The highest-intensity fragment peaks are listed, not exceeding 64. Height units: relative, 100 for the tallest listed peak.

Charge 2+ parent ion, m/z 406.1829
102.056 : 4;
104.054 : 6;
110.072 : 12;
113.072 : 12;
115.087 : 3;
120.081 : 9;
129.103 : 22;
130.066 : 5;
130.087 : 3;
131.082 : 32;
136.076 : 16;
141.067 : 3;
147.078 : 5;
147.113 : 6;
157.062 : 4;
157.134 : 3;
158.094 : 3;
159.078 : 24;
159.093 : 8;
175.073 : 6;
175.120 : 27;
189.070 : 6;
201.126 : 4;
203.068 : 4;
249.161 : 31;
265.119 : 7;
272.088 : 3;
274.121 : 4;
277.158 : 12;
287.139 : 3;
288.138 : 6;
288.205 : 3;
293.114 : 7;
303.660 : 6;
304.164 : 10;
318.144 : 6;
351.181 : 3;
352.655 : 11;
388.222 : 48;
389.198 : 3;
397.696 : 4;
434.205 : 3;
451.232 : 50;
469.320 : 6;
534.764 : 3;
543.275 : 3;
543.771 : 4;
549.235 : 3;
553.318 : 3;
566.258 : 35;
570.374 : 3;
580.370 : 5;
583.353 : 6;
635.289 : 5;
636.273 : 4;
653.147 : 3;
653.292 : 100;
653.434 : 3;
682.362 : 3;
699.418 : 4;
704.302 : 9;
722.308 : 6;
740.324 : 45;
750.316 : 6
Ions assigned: y1+ 175.12, y2+ 304.16, y3+ 451.23, y4+ 566.26, y5+ 653.29, y6+ 740.32, b2+ 159.08, y1-NH3+ 158.09, y2-NH3+ 287.14, y3-NH3+ 434.21, y4-NH3+ 549.24, y5-H2O++ 318.14, y6-H2O+ 722.31, b2-H2O+ 141.07, a2+ 131.08, internal SS-CO 147.08, internal SS-H2O 157.06, internal SS 175.07, internal SD 203.07, Imm-E 102.06, Imm-F 120.08
ID: ASSDFER (90%)
PTMs: none
Formula: C33H50N10O14
Calculated mass: 810.3508 Da
Bonds covered: 6 of 6
From protein: Ribosomal RNA small subunit methyltransferase E (DVU_1685, Q72BF1)
Location: 155-161
Species: Nitratidesulfovibrio vulgaris
Neutral mass: 810.351 Da

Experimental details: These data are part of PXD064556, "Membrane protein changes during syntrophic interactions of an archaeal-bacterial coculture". Species listed for the study: Nitratidesulfovibrio vulgaris str. Hildenborough and Methanococcus maripaludis S2. Digestion enzyme: trypsin. MS/MS on Orbitrap Exploris 480, fragmentation by HCD.